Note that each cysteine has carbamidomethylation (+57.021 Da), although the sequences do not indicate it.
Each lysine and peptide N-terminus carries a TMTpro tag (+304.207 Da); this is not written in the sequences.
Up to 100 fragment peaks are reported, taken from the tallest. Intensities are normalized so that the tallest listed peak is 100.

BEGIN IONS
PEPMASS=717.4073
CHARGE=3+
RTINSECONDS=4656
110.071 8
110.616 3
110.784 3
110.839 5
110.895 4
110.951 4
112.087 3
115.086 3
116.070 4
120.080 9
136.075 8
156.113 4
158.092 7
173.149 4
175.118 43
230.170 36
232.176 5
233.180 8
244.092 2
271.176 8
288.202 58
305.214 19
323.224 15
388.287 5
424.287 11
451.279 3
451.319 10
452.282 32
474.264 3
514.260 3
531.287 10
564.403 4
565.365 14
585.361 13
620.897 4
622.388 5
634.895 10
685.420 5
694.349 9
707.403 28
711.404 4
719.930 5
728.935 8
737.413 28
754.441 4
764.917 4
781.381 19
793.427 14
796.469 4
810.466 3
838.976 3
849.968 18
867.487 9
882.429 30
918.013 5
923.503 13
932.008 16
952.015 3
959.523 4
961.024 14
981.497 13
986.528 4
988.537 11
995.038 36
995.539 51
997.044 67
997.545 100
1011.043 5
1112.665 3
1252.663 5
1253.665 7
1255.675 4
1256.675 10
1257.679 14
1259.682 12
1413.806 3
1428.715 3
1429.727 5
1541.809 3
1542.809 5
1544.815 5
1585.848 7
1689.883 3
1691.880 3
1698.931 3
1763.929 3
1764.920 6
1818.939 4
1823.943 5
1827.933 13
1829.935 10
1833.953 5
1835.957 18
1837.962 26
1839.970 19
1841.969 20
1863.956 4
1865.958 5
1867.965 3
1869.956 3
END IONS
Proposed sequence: FLGDKVTSYGGELR (confident)
PTMs: only the fixed ones
Elemental formula: C85[13C]14H158N20[15N]4O28
Precursor mass error: -1.3 ppm
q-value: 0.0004
Taxon: Homo sapiens
Neutral mass: 2149.200 Da
Residues whose order the peaks leave open: none
Fragment assignments:
y1 175.118
y2 288.202
y4 474.264
y5 531.287
y6 694.349
y7 781.381
y8 882.429
y9 981.497
y10 1413.806
y10²⁺ 707.403
y11²⁺ 764.917
y12 1585.848
y12²⁺ 793.427
y13 1698.931
y13²⁺ 849.968
b1 452.282
b2 565.365
b3 622.388
b4 737.413
b5²⁺ 585.361
b6²⁺ 634.895
b7²⁺ 685.420
b8²⁺ 728.935
b9²⁺ 810.466
b10²⁺ 838.976
b11²⁺ 867.487
b12²⁺ 932.008
y1-NH3 158.092
y2-NH3 271.176
y5-NH3 514.260
b8-H2O²⁺ 719.930
b12-NH3²⁺ 923.503
a1 424.287
parent-H2O³⁺ 711.404
internal GGE 244.092
R-NH3 immonium 112.087
F immonium 120.080
Y immonium 136.075
whole tag 305.214

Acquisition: Sampled organism(s): Homo sapiens. enzyme=trypsin. Mass spectrometer Orbitrap Exploris 480, fragmentation HCD.